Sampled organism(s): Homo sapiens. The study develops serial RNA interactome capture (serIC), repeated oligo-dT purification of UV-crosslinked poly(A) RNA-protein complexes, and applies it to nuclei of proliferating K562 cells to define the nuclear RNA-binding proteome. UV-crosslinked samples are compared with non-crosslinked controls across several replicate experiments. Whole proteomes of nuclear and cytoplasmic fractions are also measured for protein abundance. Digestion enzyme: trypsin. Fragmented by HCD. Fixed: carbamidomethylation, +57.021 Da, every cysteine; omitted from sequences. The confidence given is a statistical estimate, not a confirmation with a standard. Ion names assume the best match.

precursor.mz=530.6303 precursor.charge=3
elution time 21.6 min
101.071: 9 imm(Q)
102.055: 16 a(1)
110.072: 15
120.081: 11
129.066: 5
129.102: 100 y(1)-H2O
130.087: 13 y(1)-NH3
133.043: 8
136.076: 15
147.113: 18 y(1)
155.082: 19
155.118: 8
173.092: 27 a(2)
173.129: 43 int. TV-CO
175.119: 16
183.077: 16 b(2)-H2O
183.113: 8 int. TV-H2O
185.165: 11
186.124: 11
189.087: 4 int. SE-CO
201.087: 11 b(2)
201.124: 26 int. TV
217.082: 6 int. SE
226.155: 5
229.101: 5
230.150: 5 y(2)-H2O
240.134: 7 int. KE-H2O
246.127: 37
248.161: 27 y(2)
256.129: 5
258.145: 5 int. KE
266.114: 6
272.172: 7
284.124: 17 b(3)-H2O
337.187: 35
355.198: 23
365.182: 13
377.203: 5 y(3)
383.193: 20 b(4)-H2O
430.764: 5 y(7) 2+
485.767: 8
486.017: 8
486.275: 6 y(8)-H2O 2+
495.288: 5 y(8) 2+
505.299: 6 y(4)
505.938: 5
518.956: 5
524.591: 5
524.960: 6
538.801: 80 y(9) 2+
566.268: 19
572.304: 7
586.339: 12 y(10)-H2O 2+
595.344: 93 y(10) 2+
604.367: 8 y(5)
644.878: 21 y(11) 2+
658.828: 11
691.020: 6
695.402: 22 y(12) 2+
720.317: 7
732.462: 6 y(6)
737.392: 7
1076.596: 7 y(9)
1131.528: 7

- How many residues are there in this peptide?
  It contains 14 residues.

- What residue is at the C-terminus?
  Lysine, i.e. K.

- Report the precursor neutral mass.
  Multiplying (m/z − 1.00728) by 3 gives a neutral mass of 1588.869 Da.

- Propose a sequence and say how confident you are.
  1. EATVISEQKVKETK | 0.99

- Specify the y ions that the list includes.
  y1, y2, y3, y4, y5, y6, y7, y8, y9, y10, y11 and y12.

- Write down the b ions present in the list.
  b2.

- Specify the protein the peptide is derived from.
  Serum response factor-binding protein 1 (SRFBP1, Q8NEF9), residues 161 to 174.